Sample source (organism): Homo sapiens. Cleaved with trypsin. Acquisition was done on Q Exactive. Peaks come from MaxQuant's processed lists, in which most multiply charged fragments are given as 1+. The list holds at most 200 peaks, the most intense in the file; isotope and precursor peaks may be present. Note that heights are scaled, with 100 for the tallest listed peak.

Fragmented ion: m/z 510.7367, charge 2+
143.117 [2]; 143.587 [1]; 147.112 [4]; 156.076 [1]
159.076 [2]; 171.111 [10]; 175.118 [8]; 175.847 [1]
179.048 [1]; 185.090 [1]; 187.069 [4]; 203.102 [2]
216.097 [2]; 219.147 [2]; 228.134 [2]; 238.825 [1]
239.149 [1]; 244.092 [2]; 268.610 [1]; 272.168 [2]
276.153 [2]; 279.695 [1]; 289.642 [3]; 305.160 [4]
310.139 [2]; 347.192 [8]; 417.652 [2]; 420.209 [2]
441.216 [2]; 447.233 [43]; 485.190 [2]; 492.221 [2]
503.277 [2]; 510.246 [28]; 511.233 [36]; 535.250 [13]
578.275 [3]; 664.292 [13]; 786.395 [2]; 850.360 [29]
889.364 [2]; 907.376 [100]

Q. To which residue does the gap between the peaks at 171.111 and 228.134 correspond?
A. The observed gap, 57.023, agrees with the residue mass of glycine (G), 57.021.

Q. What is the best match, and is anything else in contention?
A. IGGEEGMAEK - 0.99

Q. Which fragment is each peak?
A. 147.112 (y_1+); 276.153 (y_2+); 347.192 (y_3+); 535.250 (y_5+); 664.292 (y_6+); 850.360 (y_8+); 907.376 (y_9+); 171.111 (b_2+); 228.134 (b_3+); 889.364 (y_9-H2O+); 143.117 (a_2+); 159.076 (internal GE-CO); 187.069 (internal GE); 244.092 (internal GGE)

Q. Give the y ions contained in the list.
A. y1, y2, y3, y5, y6, y8 and y9.

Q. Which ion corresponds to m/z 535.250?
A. It is y_5+ at m/z 535.250: the last 5 residues (GMAEK), charge 1+.

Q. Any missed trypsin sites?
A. None.